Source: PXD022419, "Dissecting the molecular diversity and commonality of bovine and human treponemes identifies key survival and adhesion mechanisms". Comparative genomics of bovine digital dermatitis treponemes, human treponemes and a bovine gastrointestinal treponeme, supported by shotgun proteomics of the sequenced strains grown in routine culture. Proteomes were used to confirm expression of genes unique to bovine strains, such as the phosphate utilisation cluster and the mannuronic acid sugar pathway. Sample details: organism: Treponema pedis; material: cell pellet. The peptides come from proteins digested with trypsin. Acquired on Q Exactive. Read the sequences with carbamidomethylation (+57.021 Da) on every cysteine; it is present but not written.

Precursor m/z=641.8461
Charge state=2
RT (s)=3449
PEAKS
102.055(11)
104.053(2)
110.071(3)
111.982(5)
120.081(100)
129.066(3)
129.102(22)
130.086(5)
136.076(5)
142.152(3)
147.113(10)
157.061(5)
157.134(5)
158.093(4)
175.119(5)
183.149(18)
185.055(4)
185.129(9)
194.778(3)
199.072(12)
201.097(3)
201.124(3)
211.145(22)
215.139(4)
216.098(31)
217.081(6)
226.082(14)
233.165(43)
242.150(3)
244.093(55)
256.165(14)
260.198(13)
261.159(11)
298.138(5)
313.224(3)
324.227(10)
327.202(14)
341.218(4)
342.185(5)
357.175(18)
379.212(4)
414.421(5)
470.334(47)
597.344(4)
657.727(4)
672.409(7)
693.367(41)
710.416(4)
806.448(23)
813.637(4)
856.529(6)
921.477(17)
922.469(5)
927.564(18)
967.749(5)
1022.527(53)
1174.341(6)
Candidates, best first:
1. FLTDLSVQFGR	secure
PTMs: none
Formula: C59H91N15O17
Calculated monoisotopic mass: 1281.6717 Da
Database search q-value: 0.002
Fragment ions:
imm F: 120.081
y9: 1022.527
a2: 233.165
y6: 693.367
y7: 806.448
y8: 921.477
b2: 261.159
y1: 175.119
y1-NH3: 158.093
y3: 379.212
Another precursor seems to contribute: NEIAALAMPIIK [z=2] - y1 147.113, b2 244.093, y2 260.198, b3 357.175, y4 470.334, y6 672.409, y8 856.529, y9 927.564